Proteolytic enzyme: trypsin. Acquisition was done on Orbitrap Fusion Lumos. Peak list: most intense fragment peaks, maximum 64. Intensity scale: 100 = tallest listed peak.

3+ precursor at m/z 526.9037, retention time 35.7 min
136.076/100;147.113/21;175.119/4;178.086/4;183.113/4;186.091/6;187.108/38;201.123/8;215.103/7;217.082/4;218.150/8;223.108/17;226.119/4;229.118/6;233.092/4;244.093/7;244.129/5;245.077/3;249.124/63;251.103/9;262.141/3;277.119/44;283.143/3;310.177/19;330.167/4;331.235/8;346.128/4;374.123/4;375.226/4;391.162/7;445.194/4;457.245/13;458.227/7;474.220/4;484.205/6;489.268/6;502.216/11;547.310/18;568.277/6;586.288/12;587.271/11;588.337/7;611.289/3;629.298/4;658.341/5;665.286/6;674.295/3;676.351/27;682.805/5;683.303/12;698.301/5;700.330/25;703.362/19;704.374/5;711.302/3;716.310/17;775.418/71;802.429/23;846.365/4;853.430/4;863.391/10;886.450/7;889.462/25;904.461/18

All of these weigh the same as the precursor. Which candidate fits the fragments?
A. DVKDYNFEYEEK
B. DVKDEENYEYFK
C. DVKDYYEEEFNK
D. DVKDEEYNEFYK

D
Matches (b and y ions) = 4 for A, 9 for B, 4 for C and 11 for D.

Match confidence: secure
Peaks accounted for: 147.113 -> y(1) | 310.177 -> y(2) | 457.245 -> y(3) | 586.288 -> y(4) | 700.330 -> y(5) | 863.391 -> y(6) | 682.805 -> y(10)^2 | 215.103 -> b(2) | 458.227 -> b(4) | 587.271 -> b(5) | 716.310 -> b(6) | 568.277 -> y(4)-18 | 683.303 -> y(5)-17 | 846.365 -> y(6)-17 | 674.295 -> y(10)-17^2 | 698.301 -> b(6)-18 | 187.108 -> a(2) | 391.162 -> internal-NEF | 502.216 -> internal-KDEE | 136.076 -> imm(Y)
Further peaks fit a co-eluting peptide: YSVDVNLDK [z=2] - 251.103 -> b(2) | 262.141 -> y(2) | 375.226 -> y(3) | 489.268 -> y(4) | 588.337 -> y(5) | 703.362 -> y(6) | 802.429 -> y(7) | 889.462 -> y(8)